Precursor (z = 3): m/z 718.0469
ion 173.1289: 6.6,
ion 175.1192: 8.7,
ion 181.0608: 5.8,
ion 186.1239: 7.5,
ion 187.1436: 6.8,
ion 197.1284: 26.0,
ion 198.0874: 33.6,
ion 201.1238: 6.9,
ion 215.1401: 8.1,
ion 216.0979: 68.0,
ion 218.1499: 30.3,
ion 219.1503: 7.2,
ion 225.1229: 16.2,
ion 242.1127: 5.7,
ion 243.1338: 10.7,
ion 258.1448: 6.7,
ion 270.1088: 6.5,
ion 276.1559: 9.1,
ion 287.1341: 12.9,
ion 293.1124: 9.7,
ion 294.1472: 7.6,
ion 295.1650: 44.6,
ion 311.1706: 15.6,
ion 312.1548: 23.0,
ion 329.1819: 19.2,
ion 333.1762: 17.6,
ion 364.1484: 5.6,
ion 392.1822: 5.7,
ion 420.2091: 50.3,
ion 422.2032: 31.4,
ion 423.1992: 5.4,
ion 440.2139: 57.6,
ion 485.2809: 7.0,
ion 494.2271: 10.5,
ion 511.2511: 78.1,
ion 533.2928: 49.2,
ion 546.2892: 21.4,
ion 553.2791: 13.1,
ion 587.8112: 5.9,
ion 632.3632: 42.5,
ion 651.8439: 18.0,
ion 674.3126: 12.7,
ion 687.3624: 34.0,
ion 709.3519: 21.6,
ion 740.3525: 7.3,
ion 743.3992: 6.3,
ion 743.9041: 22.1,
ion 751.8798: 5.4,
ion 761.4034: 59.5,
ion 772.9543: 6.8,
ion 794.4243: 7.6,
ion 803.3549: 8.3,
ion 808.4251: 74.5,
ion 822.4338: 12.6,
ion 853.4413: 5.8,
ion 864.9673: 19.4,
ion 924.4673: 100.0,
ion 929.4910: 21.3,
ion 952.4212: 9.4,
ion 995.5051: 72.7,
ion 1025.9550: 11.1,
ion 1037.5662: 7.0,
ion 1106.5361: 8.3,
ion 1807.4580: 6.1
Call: ISSHSDLLALHQALELEYL 0.99
Error: -1.1 ppm; Protein: Protein phosphatase EYA4 (EYA4, O95677); Position in protein: 621-639; Precursor neutral mass: 2151.119 Da; Order taken from the database: I1-S2, S3-L7, A9-L10, Y18-L19
Interpreted peaks: 295.1650 y2, 201.1238 b2, 740.3525 b7, 853.4413 b8, 1037.5662 b10, 587.8112 b11(2+), 651.8439 b12(2+), 687.3624 b13(2+), 743.9041 b14(2+), 808.4251 b15(2+), 864.9673 b16(2+), 929.4910 b17(2+), 761.4034 y6-18, 173.1289 a2

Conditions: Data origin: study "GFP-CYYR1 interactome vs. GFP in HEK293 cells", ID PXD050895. Organism of origin: Homo sapiens. The digesting enzyme was trypsin. Spectra were acquired by HCD fragmentation; the instrument was Q Exactive HF-X.